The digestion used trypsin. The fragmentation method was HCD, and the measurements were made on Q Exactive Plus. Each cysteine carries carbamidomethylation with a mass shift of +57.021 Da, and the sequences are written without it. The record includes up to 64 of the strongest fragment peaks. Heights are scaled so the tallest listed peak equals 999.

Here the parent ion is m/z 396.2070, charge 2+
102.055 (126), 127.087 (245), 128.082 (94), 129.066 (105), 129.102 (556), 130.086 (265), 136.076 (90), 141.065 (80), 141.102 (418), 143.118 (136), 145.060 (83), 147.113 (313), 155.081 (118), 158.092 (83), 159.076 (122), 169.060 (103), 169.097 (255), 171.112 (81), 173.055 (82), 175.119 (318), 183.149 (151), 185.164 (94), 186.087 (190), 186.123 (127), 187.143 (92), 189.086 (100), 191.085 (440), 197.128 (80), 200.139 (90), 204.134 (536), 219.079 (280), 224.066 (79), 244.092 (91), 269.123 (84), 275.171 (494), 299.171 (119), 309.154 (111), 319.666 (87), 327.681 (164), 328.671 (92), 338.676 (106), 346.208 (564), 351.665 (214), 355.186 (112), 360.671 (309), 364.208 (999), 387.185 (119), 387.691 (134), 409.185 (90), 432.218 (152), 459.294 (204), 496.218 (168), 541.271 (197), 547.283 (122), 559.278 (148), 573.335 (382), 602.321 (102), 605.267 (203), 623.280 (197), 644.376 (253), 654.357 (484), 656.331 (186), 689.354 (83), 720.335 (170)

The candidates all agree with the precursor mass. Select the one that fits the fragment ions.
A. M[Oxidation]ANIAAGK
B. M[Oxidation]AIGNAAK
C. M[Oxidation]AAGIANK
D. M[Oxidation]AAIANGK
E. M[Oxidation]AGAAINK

Choose A, M[Oxidation]ANIAAGK. A count of matched b and y ions gives 8 for A, 4 for B, 4 for C, 5 for D and 4 for E.

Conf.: 99%
What each peak is: 129.102 (y1-H2O) | 130.086 (y1-NH3) | 147.113 (y1) | 155.081 (b2-CH4SO) | 186.123 (y2-H2O) | 191.085 (a2) | 204.134 (y2) | 219.079 (b2) | 269.123 (b3-CH4SO) | 275.171 (y3) | 299.171 (int. ANI) | 346.208 (y4) | 364.208 (p-CH4SO²⁺) | 387.691 (p-NH3²⁺) | 459.294 (y5) | 573.335 (y6) | 644.376 (y7)